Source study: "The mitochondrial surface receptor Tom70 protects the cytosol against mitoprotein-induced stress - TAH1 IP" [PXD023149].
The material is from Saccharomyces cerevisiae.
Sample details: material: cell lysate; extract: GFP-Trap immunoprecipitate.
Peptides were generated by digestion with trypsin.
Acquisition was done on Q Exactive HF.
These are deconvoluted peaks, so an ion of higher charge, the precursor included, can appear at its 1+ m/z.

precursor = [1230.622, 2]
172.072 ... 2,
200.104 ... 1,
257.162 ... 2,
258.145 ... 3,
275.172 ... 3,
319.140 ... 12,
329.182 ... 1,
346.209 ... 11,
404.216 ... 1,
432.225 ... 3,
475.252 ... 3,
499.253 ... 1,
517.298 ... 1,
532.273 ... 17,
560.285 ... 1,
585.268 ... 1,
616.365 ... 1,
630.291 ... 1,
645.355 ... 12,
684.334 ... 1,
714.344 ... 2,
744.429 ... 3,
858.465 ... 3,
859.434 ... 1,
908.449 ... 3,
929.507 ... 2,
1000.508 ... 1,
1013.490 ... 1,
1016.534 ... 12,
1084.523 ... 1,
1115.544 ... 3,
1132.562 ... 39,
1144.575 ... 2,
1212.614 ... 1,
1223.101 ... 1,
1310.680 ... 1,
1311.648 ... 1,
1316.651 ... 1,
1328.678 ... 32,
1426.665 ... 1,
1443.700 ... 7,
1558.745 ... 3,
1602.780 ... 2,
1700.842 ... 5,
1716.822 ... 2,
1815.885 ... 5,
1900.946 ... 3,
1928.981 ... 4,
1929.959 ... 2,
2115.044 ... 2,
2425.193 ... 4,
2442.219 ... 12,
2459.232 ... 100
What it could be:
  NGFIQSLK(me)DDPSQSANVLGEAQK, leaning, 70%
  NGFIQSLKD(me)DPSQSANVLGEAQK, doubtful, 20%
Source protein: Immunoglobulin G-binding protein A (spa, P38507)
Taxon: Staphylococcus aureus
Measured neutral mass: 2459.229 Da
Interpreted peaks for the leading candidate:
1132.56: b10
1328.68: y13
532.27: y5
645.36: y6
319.14: b3
1016.53: y10
346.21: y3
1443.70: y14
1815.89: b17
1700.84: y16
1928.98: b18
858.47: y8
744.43: y7
275.17: y2
1558.75: y15
1900.95: y18
1115.54: b10-NH3
258.15: y2-NH3
908.45: b17^2
475.25: y4
432.23: b4
1602.78: b15
929.51: y9
257.16: y2-H2O
1716.82: b16
2115.04: b20
714.34: b13-NH3^2
172.07: b2
1000.51: b9-NH3
1084.52: b21-H2O^2
560.29: b5
200.10: int. AQ
1316.65: b12
1311.65: y13-NH3
329.18: y3-NH3
1426.67: y14-NH3
1310.68: y13-H2O
630.29: b6-NH3